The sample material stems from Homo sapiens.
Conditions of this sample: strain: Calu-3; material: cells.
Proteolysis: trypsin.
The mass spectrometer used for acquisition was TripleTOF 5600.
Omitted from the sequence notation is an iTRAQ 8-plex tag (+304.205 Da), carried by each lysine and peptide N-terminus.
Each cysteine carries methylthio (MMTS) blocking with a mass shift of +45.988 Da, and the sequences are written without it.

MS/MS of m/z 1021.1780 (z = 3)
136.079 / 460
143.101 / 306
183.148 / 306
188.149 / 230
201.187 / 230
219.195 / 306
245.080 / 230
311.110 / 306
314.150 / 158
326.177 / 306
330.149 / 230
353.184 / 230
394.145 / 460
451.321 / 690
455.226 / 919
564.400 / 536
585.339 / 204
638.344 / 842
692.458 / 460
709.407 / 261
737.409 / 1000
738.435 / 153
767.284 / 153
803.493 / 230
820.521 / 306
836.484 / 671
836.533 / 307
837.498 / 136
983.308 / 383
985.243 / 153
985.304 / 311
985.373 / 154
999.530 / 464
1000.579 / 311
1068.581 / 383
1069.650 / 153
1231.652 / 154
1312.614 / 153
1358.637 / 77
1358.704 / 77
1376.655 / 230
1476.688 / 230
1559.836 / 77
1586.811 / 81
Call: GFEVVYM[Oxidation]TEPIDEYCVQQLK, probability 0.99
Mods: oxidation on M7
Chemical formula: C123[13C]14H213N29[15N]2O41S3
Calculated monoisotopic mass: 3060.5108 Da
Matched intensity: 44%
Cleavages seen: 12 of 19
Precursor neutral mass: 3060.512 Da
Identified fragments: 451.321 (y1) | 564.400 (y2) | 638.344 (b3) | 692.458 (y3) | 737.409 (b4) | 803.493 (y4-NH3) | 820.521 (y4) | 836.484 (b5) | 999.530 (b6) | 1068.581 (y6) | 1231.652 (y7) | 1358.637 (b9-H2O) | 1376.655 (b9) | 1586.811 (b11)